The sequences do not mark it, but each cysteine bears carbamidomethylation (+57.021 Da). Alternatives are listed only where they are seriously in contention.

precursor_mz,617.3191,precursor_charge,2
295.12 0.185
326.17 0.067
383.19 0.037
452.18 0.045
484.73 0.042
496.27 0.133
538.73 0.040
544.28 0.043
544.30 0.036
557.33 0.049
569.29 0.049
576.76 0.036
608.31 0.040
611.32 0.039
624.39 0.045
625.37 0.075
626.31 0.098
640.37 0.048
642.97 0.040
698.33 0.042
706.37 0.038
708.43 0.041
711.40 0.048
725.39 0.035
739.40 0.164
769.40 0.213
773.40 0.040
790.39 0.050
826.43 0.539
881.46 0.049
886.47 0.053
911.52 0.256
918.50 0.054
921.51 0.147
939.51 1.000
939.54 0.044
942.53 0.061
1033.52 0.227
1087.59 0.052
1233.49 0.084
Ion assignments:
  939.51 b9
  826.43 b8
  911.52 a9
  1033.52 y9
  769.40 b7
  295.12 y2
  921.51 b9-H2O
  496.27 internal PVEGI
  326.17 internal PVE
  918.50 y8
  790.39 y7
  640.37 b6
  608.31 parent-H2O 2+
  383.19 internal PVEG
Peptide matches:
- SLDKPVEGIFE (very strong)
PTMs: none
Elemental formula: C56H88N12O19
Intensity explained: 68%
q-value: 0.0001
Protein: Cytochrome bd-type quinol oxidase, subunit 1 cydA (cydA, A0A0H3C6B6)
Residues: 300-310
Species: Caulobacter vibrioides
Observed mass: 1232.624 Da
Termini: one end was not made by the enzyme
Residues whose order the peaks leave open: S1-L2, P5-V6, F10-E11

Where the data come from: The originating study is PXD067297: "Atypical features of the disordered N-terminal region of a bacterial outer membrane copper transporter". Origin (species): Caulobacter vibrioides NA1000. Recorded for this sample: strain: NA1000; medium: PYE. Protease: trypsin. The mass spectrometer used for acquisition was timsTOF Pro.